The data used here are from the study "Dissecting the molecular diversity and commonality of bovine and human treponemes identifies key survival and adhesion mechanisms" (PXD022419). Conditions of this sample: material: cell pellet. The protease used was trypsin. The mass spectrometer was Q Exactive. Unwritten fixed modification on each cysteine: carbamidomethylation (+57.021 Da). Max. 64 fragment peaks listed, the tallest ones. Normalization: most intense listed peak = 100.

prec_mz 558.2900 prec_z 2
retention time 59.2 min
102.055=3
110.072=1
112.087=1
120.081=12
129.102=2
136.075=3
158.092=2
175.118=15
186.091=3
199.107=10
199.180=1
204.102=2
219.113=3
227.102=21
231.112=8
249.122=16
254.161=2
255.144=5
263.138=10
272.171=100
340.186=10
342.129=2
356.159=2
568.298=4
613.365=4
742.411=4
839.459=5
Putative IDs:
1. EFPELIDPR [99%]
Formula: C51H78N12O16
Precursor mass error: -0.4 ppm
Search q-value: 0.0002
Marked peaks: y1 175.118, y2 272.171, y5 613.365, y6 742.411, y7 839.459, y1-NH3 158.092, y2-H2O 254.161, y2-NH3 255.144, b3-H2O 356.159, a1 102.055, a2 249.122, int. PE-CO 199.107, int. PE 227.102, int. PEL 340.186, int. PELID 568.298, immonium R-NH3 112.087, immonium F 120.081